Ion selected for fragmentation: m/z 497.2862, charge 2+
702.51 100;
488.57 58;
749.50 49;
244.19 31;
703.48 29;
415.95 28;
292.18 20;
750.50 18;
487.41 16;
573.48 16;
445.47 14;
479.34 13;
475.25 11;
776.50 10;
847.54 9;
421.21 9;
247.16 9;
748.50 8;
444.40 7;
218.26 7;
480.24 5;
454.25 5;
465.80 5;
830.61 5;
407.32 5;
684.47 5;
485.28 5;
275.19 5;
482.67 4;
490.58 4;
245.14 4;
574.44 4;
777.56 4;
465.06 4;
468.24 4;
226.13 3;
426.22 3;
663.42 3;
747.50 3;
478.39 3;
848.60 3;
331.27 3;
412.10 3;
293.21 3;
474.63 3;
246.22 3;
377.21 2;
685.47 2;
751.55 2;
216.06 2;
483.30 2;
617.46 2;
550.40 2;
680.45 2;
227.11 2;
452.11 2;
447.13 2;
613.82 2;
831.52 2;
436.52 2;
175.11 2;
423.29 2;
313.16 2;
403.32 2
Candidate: YKEELIAK
Estimated confidence: 99%
PTMs: none
Elemental formula: C46H76N10O14
Theoretical neutral mass: 992.5542 Da
Share of listed intensity explained: 56%
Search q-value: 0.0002
Species: Acidithiobacillus caldus
What each peak is: 218.26 = y2; 275.19 = b2-17; 292.18 = b2; 331.27 = y3; 403.32 = b3-18; 415.95 = y7^2; 421.21 = b3; 444.40 = y4; 488.57 = precursor-18^2; 550.40 = b4; 573.48 = y5; 574.44 = y5 isotope; 663.42 = b5; 684.47 = y6-18; 702.51 = y6; 703.48 = y6 isotope; 748.50 = a6; 776.50 = b6; 777.56 = b6 isotope; 830.61 = y7; 831.52 = y7 isotope; 847.54 = b7; 848.60 = b7 isotope

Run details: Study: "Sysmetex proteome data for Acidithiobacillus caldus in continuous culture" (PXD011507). The specimen is from Acidithiobacillus caldus. Reference proteome of the acidophilic sulfur-oxidising bacterium Acidithiobacillus caldus grown axenically in continuous culture, part of a biomining project studying planktonic and biofilm cells of single and mixed acidophile cultures on chalcopyrite. Proteolytic enzyme: trypsin. Mass spectrometer LTQ Orbitrap Elite, fragmentation CID. Fragment masses are of low resolution, good to about 0.5 m/z.